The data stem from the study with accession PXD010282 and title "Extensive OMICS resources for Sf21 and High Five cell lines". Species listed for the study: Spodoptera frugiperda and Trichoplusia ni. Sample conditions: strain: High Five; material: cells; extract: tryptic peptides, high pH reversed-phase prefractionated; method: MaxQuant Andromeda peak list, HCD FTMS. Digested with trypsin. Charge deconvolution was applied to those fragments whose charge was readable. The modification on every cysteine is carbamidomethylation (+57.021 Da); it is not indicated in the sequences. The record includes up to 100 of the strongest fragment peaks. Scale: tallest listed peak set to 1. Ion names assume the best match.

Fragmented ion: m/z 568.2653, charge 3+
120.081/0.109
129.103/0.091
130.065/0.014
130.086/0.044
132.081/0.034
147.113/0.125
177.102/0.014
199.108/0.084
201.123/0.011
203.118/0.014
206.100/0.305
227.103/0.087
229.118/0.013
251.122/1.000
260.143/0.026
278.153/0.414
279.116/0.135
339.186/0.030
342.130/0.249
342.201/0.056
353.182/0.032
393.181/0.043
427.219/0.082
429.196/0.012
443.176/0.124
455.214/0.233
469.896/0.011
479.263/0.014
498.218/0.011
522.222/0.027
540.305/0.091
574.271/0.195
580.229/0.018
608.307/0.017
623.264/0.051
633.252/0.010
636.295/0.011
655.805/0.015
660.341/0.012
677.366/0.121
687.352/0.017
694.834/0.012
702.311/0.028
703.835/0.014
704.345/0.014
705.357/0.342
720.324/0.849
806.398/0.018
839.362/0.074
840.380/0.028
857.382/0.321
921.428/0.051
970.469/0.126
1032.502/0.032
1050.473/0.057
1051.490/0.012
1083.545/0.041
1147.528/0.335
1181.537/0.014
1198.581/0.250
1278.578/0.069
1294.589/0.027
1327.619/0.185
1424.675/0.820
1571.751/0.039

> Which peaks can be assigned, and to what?
147.113 is y1; 278.153 is y2; 393.181 is y3; 522.222 is y4; 623.264 is y5; 720.324 is y6; 857.382 is y7; 429.196 is y7++; 970.469 is y8; 1083.545 is y9; 1198.581 is y10; 1327.619 is y11; 1424.675 is y12; 1571.751 is y13; 279.116 is b2; 655.805 is b11++; 129.103 is y1-H2O; 130.086 is y1-NH3; 260.143 is y2-H2O; 702.311 is y6-H2O; 703.835 is y12-H2O++; 251.122 is a2; 199.108 is internal PT; 201.123 is internal DL-CO; 227.103 is internal PE; 229.118 is internal DL; 342.130 is internal PED; 342.201 is internal DLL; 443.176 is internal PTED; 455.214 is internal PEDL; 479.263 is internal DLLH; 705.357 is internal PEDLLH; 120.081 is immonium F

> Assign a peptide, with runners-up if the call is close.
* MFPEDLLHPTEDMK (0.99)

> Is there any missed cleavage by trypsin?
None present.